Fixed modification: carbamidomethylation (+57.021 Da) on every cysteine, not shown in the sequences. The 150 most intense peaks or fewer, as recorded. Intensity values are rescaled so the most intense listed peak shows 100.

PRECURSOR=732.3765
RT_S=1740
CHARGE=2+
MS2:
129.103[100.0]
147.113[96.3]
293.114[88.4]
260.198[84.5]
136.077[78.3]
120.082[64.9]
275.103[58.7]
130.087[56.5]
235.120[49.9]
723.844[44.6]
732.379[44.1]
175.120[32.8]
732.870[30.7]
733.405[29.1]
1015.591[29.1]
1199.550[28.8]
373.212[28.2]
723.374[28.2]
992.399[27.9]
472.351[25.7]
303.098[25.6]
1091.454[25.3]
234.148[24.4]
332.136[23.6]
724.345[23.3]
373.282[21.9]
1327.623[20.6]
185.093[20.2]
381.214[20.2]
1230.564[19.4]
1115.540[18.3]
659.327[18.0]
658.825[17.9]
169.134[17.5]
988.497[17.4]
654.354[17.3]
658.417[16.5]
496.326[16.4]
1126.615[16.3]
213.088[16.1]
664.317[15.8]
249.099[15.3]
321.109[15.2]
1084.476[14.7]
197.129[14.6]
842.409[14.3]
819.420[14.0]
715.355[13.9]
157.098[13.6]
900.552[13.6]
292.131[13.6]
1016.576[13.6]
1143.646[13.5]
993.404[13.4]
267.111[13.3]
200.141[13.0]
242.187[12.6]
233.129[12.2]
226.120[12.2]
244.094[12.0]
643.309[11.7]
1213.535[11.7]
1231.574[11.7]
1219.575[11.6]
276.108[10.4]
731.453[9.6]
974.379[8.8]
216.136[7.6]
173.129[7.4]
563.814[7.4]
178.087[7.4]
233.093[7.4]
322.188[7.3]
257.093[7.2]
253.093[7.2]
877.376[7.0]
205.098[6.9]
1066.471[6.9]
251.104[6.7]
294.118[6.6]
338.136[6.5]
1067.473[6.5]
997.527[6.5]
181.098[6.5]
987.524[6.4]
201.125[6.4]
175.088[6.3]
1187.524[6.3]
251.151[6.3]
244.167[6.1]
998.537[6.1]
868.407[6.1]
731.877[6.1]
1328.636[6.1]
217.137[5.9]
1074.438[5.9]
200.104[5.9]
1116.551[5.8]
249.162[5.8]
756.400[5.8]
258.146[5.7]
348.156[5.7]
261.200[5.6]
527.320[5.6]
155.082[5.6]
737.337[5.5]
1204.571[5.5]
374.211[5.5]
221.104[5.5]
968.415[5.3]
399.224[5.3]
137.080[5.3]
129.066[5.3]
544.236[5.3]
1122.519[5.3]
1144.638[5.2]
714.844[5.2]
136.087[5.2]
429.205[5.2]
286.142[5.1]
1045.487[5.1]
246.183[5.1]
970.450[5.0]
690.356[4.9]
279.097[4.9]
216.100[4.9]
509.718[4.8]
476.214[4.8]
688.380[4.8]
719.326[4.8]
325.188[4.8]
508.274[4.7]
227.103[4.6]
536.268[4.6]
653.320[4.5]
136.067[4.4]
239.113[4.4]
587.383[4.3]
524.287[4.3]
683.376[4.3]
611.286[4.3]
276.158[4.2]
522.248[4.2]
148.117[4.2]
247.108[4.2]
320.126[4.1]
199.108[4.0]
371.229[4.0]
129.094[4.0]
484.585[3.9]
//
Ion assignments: {"129.103": "y1-H2O", "130.087": "y1-NH3", "136.077": "Y immonium", "137.080": "Y immonium 13C", "147.113": "y1", "148.117": "y1 13C", "242.187": "y2-H2O", "260.198": "y2", "261.200": "y2 13C", "286.142": "ADV internal", "293.114": "a2", "294.118": "a2 13C", "303.098": "b2-H2O", "321.109": "b2", "373.282": "y3", "399.224": "ADVI internal", "472.351": "y4", "563.814": "y10-NH3^2", "587.383": "y5", "658.417": "y6", "659.327": "b11^2", "723.374": "prec-H2O^2", "732.379": "prec^2", "877.376": "b7", "900.552": "y8", "974.379": "b8-H2O", "992.399": "b8", "993.404": "b8 13C", "1015.591": "y9", "1074.438": "b9-NH3", "1091.454": "b9", "1126.615": "y10-NH3", "1143.646": "y10", "1187.524": "b10-NH3", "1204.571": "b10"}
First choice: [Acetyl]-DYQDNKADVILK
Estimated confidence: possible
Also possible: n/a
Observed mass: 1462.738 Da

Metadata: Source organism: Homo sapiens. Sample details: strain: HEK293T; material: nuclear extract; genotype: overexpression of HA-tagged ALKBH5; treatment: anti-HA affinity purification (bait HA-ALKBH5); medium: DMEM with 10% fetal bovine serum; extract: anti-HA immunoprecipitate, in-gel. The peptides come from proteins digested with trypsin. Acquired on Q Exactive with HCD.